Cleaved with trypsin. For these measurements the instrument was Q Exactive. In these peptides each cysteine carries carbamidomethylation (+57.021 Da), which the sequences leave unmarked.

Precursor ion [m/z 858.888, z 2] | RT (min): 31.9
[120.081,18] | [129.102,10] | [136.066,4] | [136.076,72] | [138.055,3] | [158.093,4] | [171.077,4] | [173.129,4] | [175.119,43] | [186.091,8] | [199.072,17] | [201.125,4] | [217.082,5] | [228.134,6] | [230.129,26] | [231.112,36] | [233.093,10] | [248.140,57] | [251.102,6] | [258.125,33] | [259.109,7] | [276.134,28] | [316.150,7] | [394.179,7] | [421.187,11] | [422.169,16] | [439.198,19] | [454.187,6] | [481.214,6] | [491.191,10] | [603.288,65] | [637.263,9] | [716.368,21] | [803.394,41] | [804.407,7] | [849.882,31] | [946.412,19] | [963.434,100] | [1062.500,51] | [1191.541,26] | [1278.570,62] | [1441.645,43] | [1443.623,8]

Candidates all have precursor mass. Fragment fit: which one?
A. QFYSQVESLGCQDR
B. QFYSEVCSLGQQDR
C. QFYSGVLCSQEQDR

B.

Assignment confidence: almost certain
Interpreted peaks:
175.119 → y1+
603.288 → y5+
716.368 → y6+
803.394 → y7+
963.434 → y8+
1062.500 → y9+
1191.541 → y10+
1278.570 → y11+
1441.645 → y12+
276.134 → b2+
439.198 → b3+
158.093 → y1-NH3+
946.412 → y8-NH3+
258.125 → b2-H2O+
259.109 → b2-NH3+
421.187 → b3-H2O+
422.169 → b3-NH3+
637.263 → b5-H2O+
248.140 → a2+
849.882 → p-H2O++
173.129 → int(SL-CO)
199.072 → int(SE-H2O)
201.125 → int(SL)
217.082 → int(SE)
233.093 → int(YS-H2O)
251.102 → int(YS)
316.150 → int(SEV)
120.081 → Imm-F
136.076 → Imm-Y